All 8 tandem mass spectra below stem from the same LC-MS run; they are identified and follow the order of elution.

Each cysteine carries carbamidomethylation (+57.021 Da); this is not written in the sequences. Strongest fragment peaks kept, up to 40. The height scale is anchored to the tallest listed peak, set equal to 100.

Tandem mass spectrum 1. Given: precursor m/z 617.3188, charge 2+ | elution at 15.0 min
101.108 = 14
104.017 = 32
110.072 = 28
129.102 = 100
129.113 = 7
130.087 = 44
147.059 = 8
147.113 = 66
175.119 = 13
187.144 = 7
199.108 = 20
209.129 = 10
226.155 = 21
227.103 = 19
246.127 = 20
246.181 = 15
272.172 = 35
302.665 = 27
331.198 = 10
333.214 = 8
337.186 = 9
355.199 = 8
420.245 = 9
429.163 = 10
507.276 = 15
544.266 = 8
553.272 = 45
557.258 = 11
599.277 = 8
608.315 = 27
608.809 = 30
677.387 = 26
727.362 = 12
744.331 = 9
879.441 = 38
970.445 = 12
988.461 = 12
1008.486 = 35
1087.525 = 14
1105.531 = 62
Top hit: KPESDGLSSSVK, probability 99%
Precursor error: -1.5 ppm; Observed mass: 1232.623 Da
Marked peaks:
101.108 → a1
129.102 → y1-H2O
130.087 → y1-NH3
147.113 → y1
199.108 → int(PE-CO)
209.129 → b2-NH3
226.155 → b2
227.103 → int(PE)
246.181 → y2
333.214 → y3
337.186 → b3-H2O
355.199 → b3
420.245 → y4
429.163 → int(PESD)
507.276 → y5
544.266 → b11^2+
553.272 → y11^2+
557.258 → b5
608.315 → prec-H2O^2+
608.809 → prec-NH3^2+
677.387 → y7
727.362 → b7
879.441 → y9
970.445 → b10-H2O
988.461 → b10
1008.486 → y10
1087.525 → b11
1105.531 → y11

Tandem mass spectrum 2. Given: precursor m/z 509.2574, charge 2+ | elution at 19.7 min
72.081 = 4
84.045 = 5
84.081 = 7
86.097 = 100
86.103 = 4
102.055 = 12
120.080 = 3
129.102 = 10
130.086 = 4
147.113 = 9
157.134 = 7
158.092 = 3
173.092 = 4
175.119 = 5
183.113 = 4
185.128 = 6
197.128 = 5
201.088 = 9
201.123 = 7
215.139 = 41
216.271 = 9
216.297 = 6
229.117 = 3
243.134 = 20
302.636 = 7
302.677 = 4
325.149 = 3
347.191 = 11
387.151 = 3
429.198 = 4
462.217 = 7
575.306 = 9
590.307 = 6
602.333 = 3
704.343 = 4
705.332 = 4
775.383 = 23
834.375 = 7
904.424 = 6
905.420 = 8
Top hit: LEAELDAEK, probability 99%
Precursor error: -2.3 ppm; Observed mass: 1016.500 Da
Marked peaks:
84.045 → Imm-E-H2O
84.081 → Imm-K-NH3
86.097 → Imm-L/I
102.055 → Imm-E
129.102 → y1-H2O
130.086 → y1-NH3
147.113 → y1
173.092 → int(EA-CO)
201.088 → int(EA)
201.123 → int(LD-CO)
215.139 → a2
229.117 → int(LD)
243.134 → b2
347.191 → y3
462.217 → y4
575.306 → y5
704.343 → y6
775.383 → y7
904.424 → y8
Another precursor seems to contribute: IAEDMVNAR (2+, m/z 509.75): y1 175.119, b2 185.128, b4 429.198, y5 590.307, y6 705.332, y7 834.375

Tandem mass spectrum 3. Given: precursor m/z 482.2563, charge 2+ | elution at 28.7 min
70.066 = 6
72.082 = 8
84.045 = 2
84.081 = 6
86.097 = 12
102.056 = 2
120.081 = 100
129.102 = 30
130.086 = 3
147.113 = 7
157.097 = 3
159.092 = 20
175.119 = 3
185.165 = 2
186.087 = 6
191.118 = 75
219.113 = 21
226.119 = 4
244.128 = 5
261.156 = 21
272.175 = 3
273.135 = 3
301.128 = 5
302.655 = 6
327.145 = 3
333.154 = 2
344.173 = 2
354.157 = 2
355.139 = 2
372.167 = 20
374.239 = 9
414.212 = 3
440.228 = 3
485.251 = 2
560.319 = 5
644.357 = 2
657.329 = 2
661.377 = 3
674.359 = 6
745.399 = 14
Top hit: AFANWINK, probability 99%
Precursor error: +0.7 ppm; Observed mass: 962.498 Da
Marked peaks:
84.081 → Imm-K-NH3
86.097 → Imm-L/I
120.081 → Imm-F
129.102 → y1-H2O
130.086 → y1-NH3
147.113 → y1
159.092 → Imm-W
186.087 → int(AN)
191.118 → a2
219.113 → b2
244.128 → y2-NH3
261.156 → y2
273.135 → int(NW-CO)
301.128 → int(NW)
333.154 → int(FAN)
372.167 → int(ANW)
374.239 → y3
414.212 → int(NWI)
485.251 → int(ANWI)
560.319 → y4
657.329 → y5-NH3
674.359 → y5
745.399 → y6

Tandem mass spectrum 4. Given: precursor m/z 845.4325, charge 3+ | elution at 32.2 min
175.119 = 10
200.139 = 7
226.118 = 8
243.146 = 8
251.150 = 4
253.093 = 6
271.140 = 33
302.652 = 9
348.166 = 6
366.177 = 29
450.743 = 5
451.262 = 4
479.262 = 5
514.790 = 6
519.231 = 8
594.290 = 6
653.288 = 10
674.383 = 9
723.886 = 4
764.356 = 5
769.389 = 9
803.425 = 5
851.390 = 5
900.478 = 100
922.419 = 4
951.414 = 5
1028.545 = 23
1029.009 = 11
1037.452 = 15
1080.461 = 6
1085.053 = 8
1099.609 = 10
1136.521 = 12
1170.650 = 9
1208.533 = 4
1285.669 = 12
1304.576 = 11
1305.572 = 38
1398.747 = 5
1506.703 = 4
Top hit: IDHLDEQADVLDAAKPEASEVIR, probability 99%
Precursor error: +3.8 ppm; Observed mass: 2533.276 Da
Marked peaks:
175.119 → y1
200.139 → int(AK)
251.150 → int(HL)
253.093 → int(DH)
348.166 → b3-H2O
366.177 → b3
450.743 → y8^2+
479.262 → b4
514.790 → y9^2+
519.231 → b9^2+
594.290 → b5
674.383 → y6
769.389 → y21^3+
803.425 → y7
851.390 → b7
900.478 → y8
922.419 → b8
1037.452 → b9
1085.053 → y20^2+
1099.609 → y10
1136.521 → b10
1170.650 → y11
1285.669 → y12
1398.747 → y13
1506.703 → b14

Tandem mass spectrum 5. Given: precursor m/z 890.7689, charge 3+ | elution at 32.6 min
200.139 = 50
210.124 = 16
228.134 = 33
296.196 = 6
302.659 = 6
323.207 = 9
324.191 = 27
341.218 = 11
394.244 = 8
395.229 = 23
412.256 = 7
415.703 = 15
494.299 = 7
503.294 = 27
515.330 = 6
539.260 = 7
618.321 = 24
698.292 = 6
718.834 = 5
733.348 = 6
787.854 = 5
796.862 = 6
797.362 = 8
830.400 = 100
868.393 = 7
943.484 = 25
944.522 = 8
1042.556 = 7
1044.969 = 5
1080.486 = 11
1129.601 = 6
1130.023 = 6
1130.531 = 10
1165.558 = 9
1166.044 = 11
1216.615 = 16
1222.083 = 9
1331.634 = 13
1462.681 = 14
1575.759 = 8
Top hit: QVIAVACDTHLMDSSVIPDDAKER, probability 99%
Precursor error: +2.2 ppm; Observed mass: 2669.285 Da
Marked peaks:
200.139 → a2
210.124 → b2-H2O
228.134 → b2
323.207 → b3-H2O
324.191 → b3-NH3
341.218 → b3
394.244 → b4-H2O
395.229 → b4-NH3
412.256 → b4
415.703 → y7^2+
494.299 → b5-NH3
503.294 → y4
539.260 → b10-H2O^2+
618.321 → y5
718.834 → b13-H2O^2+
733.348 → y6
830.400 → y7
943.484 → y8
1042.556 → y9
1044.969 → y18^2+
1080.486 → y19^2+
1130.023 → y20^2+
1130.531 → y20^2+ M+1
1216.615 → y11
1222.083 → y22^2+
1331.634 → y12
1462.681 → y13
1575.759 → y14

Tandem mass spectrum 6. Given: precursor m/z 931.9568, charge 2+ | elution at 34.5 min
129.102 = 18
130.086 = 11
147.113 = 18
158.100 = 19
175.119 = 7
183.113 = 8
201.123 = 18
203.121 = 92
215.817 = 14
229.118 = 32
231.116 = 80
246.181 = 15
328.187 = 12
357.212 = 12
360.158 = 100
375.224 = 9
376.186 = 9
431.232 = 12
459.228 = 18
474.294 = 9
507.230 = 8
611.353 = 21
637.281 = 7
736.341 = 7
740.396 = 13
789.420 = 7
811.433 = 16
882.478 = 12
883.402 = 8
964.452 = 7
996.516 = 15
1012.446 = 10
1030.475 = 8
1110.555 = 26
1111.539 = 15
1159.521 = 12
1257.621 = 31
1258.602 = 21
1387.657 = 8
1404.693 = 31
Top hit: MVEVFFNNAAEHVEVK, probability 99%
Precursor error: -2.3 ppm; Observed mass: 1861.899 Da
Marked peaks:
129.102 → y1-H2O
130.086 → y1-NH3
147.113 → y1
201.123 → int(VE-CO)
203.121 → a2
229.118 → int(VE)
231.116 → b2
246.181 → y2
328.187 → int(VEV)
357.212 → y3-H2O
360.158 → b3
375.224 → y3
376.186 → int(EVF)
431.232 → a4
459.228 → b4
474.294 → y4
611.353 → y5
736.341 → b13-NH3^2+
740.396 → y6
811.433 → y7
882.478 → y8
996.516 → y9
1110.555 → y10
1257.621 → y11
1387.657 → y12-NH3
1404.693 → y12

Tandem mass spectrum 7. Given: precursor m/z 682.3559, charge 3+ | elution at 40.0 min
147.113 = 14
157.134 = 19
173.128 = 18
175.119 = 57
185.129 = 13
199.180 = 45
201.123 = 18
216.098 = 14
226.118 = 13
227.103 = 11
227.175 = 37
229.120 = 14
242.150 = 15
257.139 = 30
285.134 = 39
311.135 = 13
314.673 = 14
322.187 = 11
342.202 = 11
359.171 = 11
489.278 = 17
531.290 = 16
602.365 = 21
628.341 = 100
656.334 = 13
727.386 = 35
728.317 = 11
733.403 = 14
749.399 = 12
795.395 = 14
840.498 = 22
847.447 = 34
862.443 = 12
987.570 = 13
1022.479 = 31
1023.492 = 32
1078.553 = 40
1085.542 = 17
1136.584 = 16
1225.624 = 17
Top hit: GDRVVEAPFNINMLTNVR, probability 90%
Precursor error: -3.2 ppm; Observed mass: 2044.046 Da
Marked peaks:
175.119 → y1
359.171 → int(PFN)
489.278 → y4
602.365 → y5
628.341 → a6
656.334 → b6
727.386 → b7
733.403 → y6
847.447 → y7
1085.542 → b10

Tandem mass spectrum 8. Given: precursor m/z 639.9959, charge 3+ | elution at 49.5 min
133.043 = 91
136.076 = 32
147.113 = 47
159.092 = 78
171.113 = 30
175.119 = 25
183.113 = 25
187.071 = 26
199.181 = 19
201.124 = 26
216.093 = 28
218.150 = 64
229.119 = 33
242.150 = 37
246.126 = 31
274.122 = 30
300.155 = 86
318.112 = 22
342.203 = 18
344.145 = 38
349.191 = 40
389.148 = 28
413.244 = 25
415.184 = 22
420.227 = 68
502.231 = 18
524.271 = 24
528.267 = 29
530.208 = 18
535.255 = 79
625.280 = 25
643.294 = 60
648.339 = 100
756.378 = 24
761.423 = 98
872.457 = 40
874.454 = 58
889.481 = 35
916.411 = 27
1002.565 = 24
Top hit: IGELDDLCLQLLDAMAK, probability 99%
Precursor error: +3.7 ppm; Observed mass: 1916.966 Da
Marked peaks:
133.043 → Imm-C(cam)
147.113 → y1
171.113 → b2
187.071 → int(GE)
201.124 → y2-NH3
218.150 → y2
229.119 → int(LD)
242.150 → int(LQ)
246.126 → int(LC-CO)
274.122 → int(LC)
300.155 → b3
318.112 → int(DAM)
342.203 → int(LLD)
344.145 → int(LDD)
349.191 → y3
389.148 → int(DLC)
413.244 → b4
415.184 → int(GELD)
420.227 → y4
502.231 → int(DLCL)
528.267 → b5
535.255 → y5
625.280 → b6-H2O
643.294 → b6
648.339 → y6
756.378 → b7
761.423 → y7
872.457 → y8-NH3
889.481 → y8
916.411 → b8
1002.565 → y9

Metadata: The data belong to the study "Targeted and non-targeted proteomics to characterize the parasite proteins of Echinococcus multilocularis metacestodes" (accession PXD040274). The sample was obtained from Echinococcus multilocularis. The sample: material: metacestode vesicle tissue; method: nanoLC C18, Q Exactive, data-dependent label-free. For digestion, trypsin was used. Spectra were acquired by HCD fragmentation.